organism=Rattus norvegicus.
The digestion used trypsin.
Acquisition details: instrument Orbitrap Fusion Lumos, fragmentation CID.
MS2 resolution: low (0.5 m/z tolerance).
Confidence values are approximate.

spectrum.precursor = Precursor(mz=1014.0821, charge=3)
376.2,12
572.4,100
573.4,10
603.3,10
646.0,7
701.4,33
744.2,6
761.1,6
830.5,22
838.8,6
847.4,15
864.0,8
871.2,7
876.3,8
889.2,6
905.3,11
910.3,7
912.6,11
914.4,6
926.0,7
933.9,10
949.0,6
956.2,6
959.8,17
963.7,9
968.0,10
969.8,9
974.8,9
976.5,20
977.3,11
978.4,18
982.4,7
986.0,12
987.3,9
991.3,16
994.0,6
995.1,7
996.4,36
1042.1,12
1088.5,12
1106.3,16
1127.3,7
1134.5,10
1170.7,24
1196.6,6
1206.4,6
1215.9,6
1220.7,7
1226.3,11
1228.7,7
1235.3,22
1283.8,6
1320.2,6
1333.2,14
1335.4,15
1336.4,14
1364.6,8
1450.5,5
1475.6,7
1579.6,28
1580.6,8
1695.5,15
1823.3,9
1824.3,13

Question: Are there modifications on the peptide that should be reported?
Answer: Yes. To be listed: a TMT 6/10/11-plex tag on the N-terminus and a TMT 6/10/11-plex tag on K21.

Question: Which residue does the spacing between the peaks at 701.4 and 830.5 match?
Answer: The gap equals 129.1 and corresponds to glutamate (E), which has a residue mass of 129.0.

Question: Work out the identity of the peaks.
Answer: 376.2 y1; 572.4 y3; 701.4 y4; 830.5 y5; 1088.5 y7; 603.3 b3; 847.4 b5; 976.5 b6; 1206.4 b8; 1335.4 b9; 1450.5 b10; 1579.6 b11; 912.6 b13 2+; 1106.3 b16 2+; 1170.7 b17 2+; 1235.3 b18 2+; 1333.2 b20 2+; 838.8 b12-H2O 2+; 968.0 b14-H2O 2+; 573.4 y3 isotope; 977.3 b6 isotope; 1336.4 b9 isotope; 1580.6 b11 isotope

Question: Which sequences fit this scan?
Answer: (+229.16)-DEEDEEDDEDEDEEEEEEPVK(+229.16)
How sure: 99%

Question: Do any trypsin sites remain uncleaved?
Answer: None were missed.

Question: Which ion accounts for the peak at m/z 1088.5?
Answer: m/z 1088.5 is y7: the last 7 residues (EEEEPVK), charge 1+.

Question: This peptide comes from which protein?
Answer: Nucleolin (Ncl, P13383), residues 258 to 278.

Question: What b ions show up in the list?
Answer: b3, b5, b6, b8, b9, b10, b11, b13, b16, b17, b18 and b20.